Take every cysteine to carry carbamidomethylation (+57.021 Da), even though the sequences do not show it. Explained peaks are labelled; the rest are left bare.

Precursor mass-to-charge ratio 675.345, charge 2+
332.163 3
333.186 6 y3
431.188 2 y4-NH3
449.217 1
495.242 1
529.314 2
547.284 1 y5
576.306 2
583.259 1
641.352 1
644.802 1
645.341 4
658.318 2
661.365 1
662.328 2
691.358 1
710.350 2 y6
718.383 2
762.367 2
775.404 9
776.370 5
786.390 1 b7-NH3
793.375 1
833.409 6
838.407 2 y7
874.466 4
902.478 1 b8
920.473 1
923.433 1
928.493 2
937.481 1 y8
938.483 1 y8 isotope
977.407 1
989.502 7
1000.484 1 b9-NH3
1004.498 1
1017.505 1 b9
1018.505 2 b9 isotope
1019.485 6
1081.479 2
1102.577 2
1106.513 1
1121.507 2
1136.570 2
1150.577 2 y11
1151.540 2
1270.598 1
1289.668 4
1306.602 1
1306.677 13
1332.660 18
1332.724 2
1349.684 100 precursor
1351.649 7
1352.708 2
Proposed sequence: [+43.0058]-RGGVVQYVDASR
Est. probability: 35%

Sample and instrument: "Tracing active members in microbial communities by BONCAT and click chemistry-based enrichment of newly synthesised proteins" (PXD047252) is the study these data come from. Species listed for the study: Saccharomyces cerevisiae and Escherichia coli str. K-12 substr. W3110. Experimental condition: extract: newly synthesised protein eluate (amino acid-blocked streptavidin beads). Proteins were proteolysed with trypsin. The measurements were made on Bruker Daltonics timsTOF series.